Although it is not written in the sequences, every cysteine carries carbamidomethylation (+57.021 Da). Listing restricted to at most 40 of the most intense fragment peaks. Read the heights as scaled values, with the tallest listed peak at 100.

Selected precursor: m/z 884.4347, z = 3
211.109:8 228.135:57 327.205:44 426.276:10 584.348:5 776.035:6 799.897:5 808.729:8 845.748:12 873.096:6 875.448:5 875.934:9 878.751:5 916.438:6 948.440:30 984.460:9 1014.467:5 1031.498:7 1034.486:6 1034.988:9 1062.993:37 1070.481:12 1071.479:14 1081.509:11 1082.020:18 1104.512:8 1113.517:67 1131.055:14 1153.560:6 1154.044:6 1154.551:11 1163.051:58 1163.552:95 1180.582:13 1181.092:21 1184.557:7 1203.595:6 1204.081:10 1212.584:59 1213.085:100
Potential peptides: {"VQVVTGTAPHGQGHETSWSM(+15.99)IVADK": 0.90}
Monoisotopic mass: 2650.2809 Da; Error: +0.5 ppm; Intensity explained: 85%; Bonds covered: 7 of 24; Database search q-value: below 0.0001; Protein: Carbon monoxide dehydrogenase large chain (cutL1, A0A0D8FW69); Residues: 501-525; Measured neutral mass: 2650.282 Da; Order taken from the database: V1-Q2, T7-A8, P9-E15, T16-K25
Labelled peaks: {"y10": 1153.560, "y17(2+)": 948.440, "y19(2+)": 1034.486, "y20(2+)": 1062.993, "y21(2+)": 1113.517, "y22(2+)": 1163.051, "y23(2+)": 1212.584, "y23(3+)": 808.729, "b2": 228.135, "b3": 327.205, "b4": 426.276, "b6": 584.348, "y17-CH4SO(2+)": 916.438, "y21-H2O(2+)": 1104.512, "y22-CH4SO(2+)": 1131.055, "y22-H2O(2+)": 1154.044, "y22-NH3(2+)": 1154.551, "y23-CH4SO(2+)": 1180.582, "y23-H2O(2+)": 1203.595, "y23-NH3(2+)": 1204.081, "b2-NH3": 211.109, "precursor-NH3(3+)": 878.751, "y19(2+) M+1": 1034.988, "y22(2+) M+1": 1163.552, "y23-CH4SO(2+) M+1": 1181.092, "y23(2+) M+1": 1213.085}

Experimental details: Species: Ferrimicrobium acidiphilum DSM 19497. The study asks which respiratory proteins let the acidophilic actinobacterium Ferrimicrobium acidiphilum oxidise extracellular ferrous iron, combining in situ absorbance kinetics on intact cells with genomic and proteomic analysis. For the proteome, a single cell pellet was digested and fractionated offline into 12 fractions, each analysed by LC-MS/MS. The sample: strain: DSM 19497; material: cells. Cleaved with trypsin. The peptide ions were fragmented by HCD; the mass spectrometer was Orbitrap Fusion.